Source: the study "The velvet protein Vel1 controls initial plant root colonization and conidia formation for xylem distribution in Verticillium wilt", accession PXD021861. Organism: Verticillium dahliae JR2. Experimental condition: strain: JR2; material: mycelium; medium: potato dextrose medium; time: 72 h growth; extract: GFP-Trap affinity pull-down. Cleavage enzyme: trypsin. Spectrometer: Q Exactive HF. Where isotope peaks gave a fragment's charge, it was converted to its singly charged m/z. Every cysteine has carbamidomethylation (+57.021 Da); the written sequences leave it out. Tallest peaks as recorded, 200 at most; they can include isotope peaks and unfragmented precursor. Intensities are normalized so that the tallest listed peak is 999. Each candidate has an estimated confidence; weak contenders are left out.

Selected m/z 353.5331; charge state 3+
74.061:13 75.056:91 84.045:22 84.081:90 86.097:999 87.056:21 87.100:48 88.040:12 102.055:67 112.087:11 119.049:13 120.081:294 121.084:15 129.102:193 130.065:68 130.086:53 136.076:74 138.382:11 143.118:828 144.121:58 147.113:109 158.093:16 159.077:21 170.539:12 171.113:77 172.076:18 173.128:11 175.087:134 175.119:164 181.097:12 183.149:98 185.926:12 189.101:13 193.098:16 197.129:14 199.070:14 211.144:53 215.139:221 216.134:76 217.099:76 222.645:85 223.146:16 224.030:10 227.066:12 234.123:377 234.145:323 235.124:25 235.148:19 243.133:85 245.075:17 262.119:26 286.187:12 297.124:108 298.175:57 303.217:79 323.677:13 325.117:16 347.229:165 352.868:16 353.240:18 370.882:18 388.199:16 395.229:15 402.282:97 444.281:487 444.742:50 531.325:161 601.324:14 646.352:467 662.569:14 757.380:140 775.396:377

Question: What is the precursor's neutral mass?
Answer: Taking the proton mass 1.00728 off the m/z and then multiplying by 3 gives 1057.577 Da.

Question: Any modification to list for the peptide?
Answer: No reportable modification.

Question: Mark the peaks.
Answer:
* 175.12 = y1
* 303.22 = y2
* 402.28 = y3
* 531.33 = y4
* 646.35 = y5
* 323.68 = y5 2+
* 775.40 = y6
* 388.20 = y6 2+
* 444.74 = y7 2+
* 171.11 = b2
* 158.09 = y1-NH3
* 286.19 = y2-NH3
* 757.38 = y6-H2O
* 395.23 = b4-H2O
* 143.12 = a2
* 215.14 = internal IE-CO
* 227.07 = internal ED-H2O
* 243.13 = internal IE
* 245.08 = internal ED
* 84.05 = imm E-H2O
* 84.08 = imm K-NH3
* 86.10 = imm L/I
* 88.04 = imm D
* 102.06 = imm E
* 112.09 = imm R-NH3
* 87.10 = imm L/I iso1
* 144.12 = a2 iso1

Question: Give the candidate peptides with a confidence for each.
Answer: GIIEDEVKR, 99%

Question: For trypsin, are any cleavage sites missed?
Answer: 1, on the C-terminal side of K8.